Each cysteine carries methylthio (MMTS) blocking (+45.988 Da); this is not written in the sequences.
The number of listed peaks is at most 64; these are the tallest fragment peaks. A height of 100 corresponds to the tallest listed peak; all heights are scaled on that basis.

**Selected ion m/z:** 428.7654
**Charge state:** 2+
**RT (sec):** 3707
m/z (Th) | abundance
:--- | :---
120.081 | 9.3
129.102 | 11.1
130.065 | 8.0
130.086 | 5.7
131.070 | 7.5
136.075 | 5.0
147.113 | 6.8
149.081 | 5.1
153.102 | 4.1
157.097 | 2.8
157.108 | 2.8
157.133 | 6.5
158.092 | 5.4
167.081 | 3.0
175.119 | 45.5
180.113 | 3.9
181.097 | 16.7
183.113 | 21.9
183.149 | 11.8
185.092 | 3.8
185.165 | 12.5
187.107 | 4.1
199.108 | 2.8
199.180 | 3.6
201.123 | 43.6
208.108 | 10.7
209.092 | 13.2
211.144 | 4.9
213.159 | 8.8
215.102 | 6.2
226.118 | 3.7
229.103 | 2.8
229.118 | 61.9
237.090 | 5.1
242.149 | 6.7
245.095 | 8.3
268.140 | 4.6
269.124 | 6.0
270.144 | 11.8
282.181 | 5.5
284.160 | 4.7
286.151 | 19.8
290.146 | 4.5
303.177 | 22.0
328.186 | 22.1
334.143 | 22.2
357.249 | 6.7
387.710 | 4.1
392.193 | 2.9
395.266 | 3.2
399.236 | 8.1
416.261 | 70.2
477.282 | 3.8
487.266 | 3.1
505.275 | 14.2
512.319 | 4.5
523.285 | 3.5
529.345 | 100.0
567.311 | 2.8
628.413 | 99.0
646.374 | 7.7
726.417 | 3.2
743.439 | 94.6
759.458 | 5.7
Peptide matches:
  LDVLIQR [high]
Calculated monoisotopic mass: 855.5178 Da | Mass error: -1.8 ppm | Intensity explained: 68% | Precursor neutral mass: 855.516 Da | Order not fixed by the main ion series: none
Peak labels:
157.11: y1-H2O
158.09: y1-NH3
175.12: y1
185.17: int VL-CO
187.11: int DV-CO
201.12: a2
213.16: int VL
215.10: int DV
229.12: b2
242.15: int IQ
286.15: y2-NH3
303.18: y2
328.19: b3
399.24: y3-NH3
416.26: y3
512.32: y4-NH3
529.35: y4
628.41: y5
726.42: y6-NH3
743.44: y6

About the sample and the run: Source species: Marchantia polymorpha. Protease for the digest: trypsin. Measured on Orbitrap Exploris 480 (HCD).